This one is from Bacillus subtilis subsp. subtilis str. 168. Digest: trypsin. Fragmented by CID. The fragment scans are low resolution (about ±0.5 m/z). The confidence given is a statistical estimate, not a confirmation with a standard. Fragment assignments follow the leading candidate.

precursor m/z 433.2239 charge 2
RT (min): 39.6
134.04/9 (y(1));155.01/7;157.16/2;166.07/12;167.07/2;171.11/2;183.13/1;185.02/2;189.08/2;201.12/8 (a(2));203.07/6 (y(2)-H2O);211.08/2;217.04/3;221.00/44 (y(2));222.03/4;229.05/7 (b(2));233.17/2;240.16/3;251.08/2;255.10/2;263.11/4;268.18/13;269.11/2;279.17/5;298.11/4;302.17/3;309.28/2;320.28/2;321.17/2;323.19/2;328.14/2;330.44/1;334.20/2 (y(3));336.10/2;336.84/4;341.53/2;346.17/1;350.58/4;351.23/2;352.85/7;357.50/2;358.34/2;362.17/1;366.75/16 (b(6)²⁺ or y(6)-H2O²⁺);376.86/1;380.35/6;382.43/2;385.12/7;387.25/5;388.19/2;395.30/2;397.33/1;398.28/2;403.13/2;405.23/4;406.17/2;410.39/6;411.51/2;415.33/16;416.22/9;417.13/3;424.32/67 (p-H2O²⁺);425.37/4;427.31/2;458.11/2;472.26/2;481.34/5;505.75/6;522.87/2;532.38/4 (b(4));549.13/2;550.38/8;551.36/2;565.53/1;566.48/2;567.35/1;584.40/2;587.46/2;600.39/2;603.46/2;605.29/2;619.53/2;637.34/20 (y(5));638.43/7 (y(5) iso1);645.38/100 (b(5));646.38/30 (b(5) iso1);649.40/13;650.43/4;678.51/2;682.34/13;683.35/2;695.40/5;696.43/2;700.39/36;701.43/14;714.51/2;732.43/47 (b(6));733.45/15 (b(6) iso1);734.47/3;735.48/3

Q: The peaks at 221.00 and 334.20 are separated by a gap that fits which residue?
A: With a residue mass of 113.08, leucine or isoleucine (L/I) matches the gap of 113.20.

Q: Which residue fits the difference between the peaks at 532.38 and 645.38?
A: The gap equals 113.00 and corresponds to leucine or isoleucine (L/I), which has a residue mass of 113.08.

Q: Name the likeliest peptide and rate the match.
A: DLRFISD
Assignment confidence: 0.95

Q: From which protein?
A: Inosine-5'-monophosphate dehydrogenase (guaB, P21879), residues 142 to 148.

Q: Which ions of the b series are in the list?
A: b2, b4, b5 and b6.